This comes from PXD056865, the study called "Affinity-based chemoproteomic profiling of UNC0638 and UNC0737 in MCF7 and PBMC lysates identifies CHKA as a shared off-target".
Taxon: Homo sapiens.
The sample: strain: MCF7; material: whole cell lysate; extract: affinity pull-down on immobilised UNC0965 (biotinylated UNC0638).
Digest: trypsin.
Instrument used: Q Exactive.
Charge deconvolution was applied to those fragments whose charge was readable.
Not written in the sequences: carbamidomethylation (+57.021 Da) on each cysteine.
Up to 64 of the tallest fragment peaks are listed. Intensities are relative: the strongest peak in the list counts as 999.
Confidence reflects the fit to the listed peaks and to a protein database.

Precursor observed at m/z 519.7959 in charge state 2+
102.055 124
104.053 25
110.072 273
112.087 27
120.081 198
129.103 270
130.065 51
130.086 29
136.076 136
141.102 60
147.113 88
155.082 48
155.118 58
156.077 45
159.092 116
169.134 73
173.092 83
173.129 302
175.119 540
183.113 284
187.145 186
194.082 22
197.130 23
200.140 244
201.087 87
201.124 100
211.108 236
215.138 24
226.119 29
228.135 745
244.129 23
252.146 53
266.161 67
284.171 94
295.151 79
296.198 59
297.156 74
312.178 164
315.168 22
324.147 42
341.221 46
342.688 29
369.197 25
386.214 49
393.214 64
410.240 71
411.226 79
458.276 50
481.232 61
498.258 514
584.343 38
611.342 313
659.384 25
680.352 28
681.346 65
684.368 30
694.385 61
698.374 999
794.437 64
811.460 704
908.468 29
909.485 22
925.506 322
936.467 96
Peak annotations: 175.119 (y1) | 312.178 (y2) | 498.258 (y3) | 611.342 (y4) | 698.374 (y5) | 811.460 (y6) | 925.506 (y7) | 228.135 (b2) | 341.221 (b3) | 295.151 (y2-NH3) | 481.232 (y3-NH3) | 681.346 (y5-NH3) | 794.437 (y6-NH3) | 908.468 (y7-NH3) | 211.108 (b2-NH3) | 410.240 (b4-H2O) | 411.226 (b4-NH3) | 200.140 (a2) | 173.129 (int. LS-CO) | 183.113 (int. LS-H2O) | 201.124 (int. LS) | 297.156 (int. NLS-H2O) | 315.168 (int. NLS) | 324.147 (int. WH) | 110.072 (imm. H) | 112.087 (imm. R-NH3) | 159.092 (imm. W)
Rank 1: LNLSIWHR
Confidence: 0.99
Other possibilities: -
Error: +0.2 ppm | Explained intensity: 72% | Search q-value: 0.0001 | Protein: Synaptotagmin-like protein 2 (SYTL2, Q9HCH5) | Residues: 714-721 | Order not fixed by the main ion series: none